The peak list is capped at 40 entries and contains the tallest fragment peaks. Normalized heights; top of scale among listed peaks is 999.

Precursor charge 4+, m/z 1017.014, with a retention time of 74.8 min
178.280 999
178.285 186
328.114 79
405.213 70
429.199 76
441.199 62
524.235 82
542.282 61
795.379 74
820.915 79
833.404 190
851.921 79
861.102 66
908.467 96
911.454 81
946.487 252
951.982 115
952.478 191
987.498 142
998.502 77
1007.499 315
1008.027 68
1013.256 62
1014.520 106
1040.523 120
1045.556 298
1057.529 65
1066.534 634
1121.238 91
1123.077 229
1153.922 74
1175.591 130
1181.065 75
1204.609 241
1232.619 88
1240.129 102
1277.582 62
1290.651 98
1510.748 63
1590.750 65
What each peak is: 328.114 int. PDD, 405.213 int. IYQ, 429.199 b4, 441.199 int. PDDL, 542.282 b5, 795.379 y14++, 833.404 b7, 851.921 y15++, 908.467 y16++, 946.487 b8, 951.982 y17++, 952.478 y17++ 13C, 987.498 y18++, 1007.499 y28+++, 1014.520 y9, 1040.523 y29+++, 1045.556 b9, 1057.529 y20-H2O++, 1066.534 y20++, 1123.077 y21++, 1204.609 y22++, 1232.619 y11, 1240.129 y23++, 1290.651 y24++, 1510.748 y28++
First choice: IADEIYQIVPDDLTAYITGASLINQDFAHSSEEGLKK (highly likely, 90%)
Formula: C181H282N44O62
Calculated monoisotopic mass: 4064.0266 Da
Matched intensity: 64%
Cleavages seen: 17 of 36
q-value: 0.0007
Neutral mass: 4064.027 Da

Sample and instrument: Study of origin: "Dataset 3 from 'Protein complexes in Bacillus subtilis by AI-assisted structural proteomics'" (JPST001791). Sampled organism(s): Bacillus subtilis subsp. subtilis str. 168. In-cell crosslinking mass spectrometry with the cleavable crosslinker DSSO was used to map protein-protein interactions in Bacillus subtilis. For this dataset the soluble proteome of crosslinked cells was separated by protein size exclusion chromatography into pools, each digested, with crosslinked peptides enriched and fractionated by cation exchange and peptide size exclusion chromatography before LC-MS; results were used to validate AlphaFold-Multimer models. Experimental condition: strain: 168; material: cells, soluble proteome; treatment: in-cell crosslinking with DSSO; extract: crosslinked peptides enriched by cation exchange and size exclusion chromatography. The peptides result from digestion with trypsin. The instrument in this experiment was Orbitrap Fusion Lumos.